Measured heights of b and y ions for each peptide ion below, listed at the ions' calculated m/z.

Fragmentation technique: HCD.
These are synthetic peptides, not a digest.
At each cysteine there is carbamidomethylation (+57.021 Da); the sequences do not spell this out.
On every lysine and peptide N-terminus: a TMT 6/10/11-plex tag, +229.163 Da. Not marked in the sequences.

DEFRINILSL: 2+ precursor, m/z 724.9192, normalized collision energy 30
BEGIN PEAKS
219.134: 0.28 y2
332.218: 0.06 y3
345.197: 0.35 b1
474.240: 0.47 b2
502.772: 0.22 b6++
559.314: 0.55 b7++
615.856: 1.00 b8++
621.308: 0.07 b3
659.372: 0.87 b9++
777.409: 0.07 b4
975.599: 0.27 y8
1104.641: 0.20 y9
1230.704: 0.07 b8
END PEAKS

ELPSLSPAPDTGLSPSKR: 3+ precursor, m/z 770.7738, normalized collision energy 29
BEGIN PEAKS
175.119: 0.04 y1
358.734: 0.02 y4++
359.213: 0.21 b1
402.250: 0.02 y5++
458.793: 0.01 y6++
472.297: 0.28 b2
487.303: 0.01 y7++
537.827: 0.37 y8++
569.350: 0.01 b3
643.867: 0.21 y10++
656.382: 0.08 b4
679.385: 0.02 y11++
716.462: 0.05 y4
727.912: 0.20 y12++
769.466: 0.12 b5
771.428: 1.00 y13++
803.494: 0.05 y5
827.970: 0.02 y14++
856.498: 0.19 b6
871.486: 0.03 y15++
916.578: 0.01 y6
920.012: 0.28 y16++
973.599: 0.04 y7
976.554: 0.07 y17++
1024.588: 0.11 b8
1068.601: 0.03 b17++
1074.647: 0.07 y8
1189.674: 0.02 y9
1236.667: 0.08 b10
1286.727: 0.15 y10
1357.764: 0.03 y11
1454.816: 0.10 y12
1541.849: 0.03 y13
END PEAKS

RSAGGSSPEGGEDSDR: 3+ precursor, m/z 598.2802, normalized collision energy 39
BEGIN PEAKS
175.119: 0.83 y1
193.639: 0.06 b1++
237.155: 0.05 b2++
290.146: 0.03 y2
329.695: 0.07 b5++
373.211: 0.16 b6++
377.178: 0.57 y3
386.271: 0.04 b1
416.727: 0.25 b7++
465.254: 0.04 b8++
481.197: 0.18 y9++
492.205: 0.20 y4
529.775: 0.29 b9++
558.286: 0.11 b10++
586.797: 0.13 b11++
621.247: 0.06 y5
651.318: 0.06 b12++
658.383: 0.07 b5
678.269: 0.16 y6
708.831: 0.16 b13++
735.290: 1.00 y7
745.415: 0.12 b6
809.861: 0.09 b15++
832.447: 0.19 b7
864.333: 0.58 y8
961.386: 0.45 y9
1048.418: 0.07 y10
1115.564: 0.04 b10
END PEAKS

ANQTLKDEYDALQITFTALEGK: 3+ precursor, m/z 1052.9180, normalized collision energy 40
BEGIN PEAKS
301.207: 0.15 b1
376.276: 0.35 y1
415.250: 0.09 b2
433.297: 0.66 y2
543.309: 0.13 b3
557.853: 0.12 b6++
562.340: 0.32 y3
615.366: 0.37 b7++
644.357: 0.15 b4
675.424: 0.26 y4
679.888: 0.17 b8++
746.461: 0.26 y5
757.441: 0.10 b5
761.419: 0.09 b9++
818.461: 0.05 y13++
818.933: 1.00 b10++
847.509: 0.26 y6
854.451: 0.42 b11++
910.993: 0.22 b12++
975.023: 0.27 b13++
994.577: 0.16 y7
1031.565: 0.05 b14++
1095.625: 0.25 y8
1208.709: 0.11 y9
1229.725: 0.08 b7
1520.889: 0.05 y12
1521.831: 0.05 b9
1636.858: 0.08 b10
1707.895: 0.04 b11
END PEAKS

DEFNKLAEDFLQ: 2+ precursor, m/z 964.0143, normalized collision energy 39
BEGIN PEAKS
345.197: 0.13 b1
474.240: 0.11 b2
603.350: 0.14 b6++
621.308: 0.04 b3
638.869: 0.12 b7++
703.390: 0.13 b8++
735.351: 0.07 b4
760.904: 1.00 b9++
834.438: 0.15 b10++
890.980: 0.04 b11++
1092.609: 0.03 b5
1205.693: 0.01 b6
1520.800: 0.02 b9
END PEAKS

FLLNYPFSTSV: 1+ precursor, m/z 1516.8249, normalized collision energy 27
BEGIN PEAKS
377.239: 0.08 b1
490.323: 0.14 b2
603.407: 0.22 b3
637.319: 0.15 y6
717.450: 0.44 b4
800.383: 0.07 y7
880.513: 1.00 b5
914.425: 0.01 y8
977.566: 0.02 b6
1027.510: 0.01 y9
1124.634: 0.12 b7
1140.594: 0.02 y10
1211.666: 0.13 b8
1312.714: 0.11 b9
1399.746: 0.07 b10
END PEAKS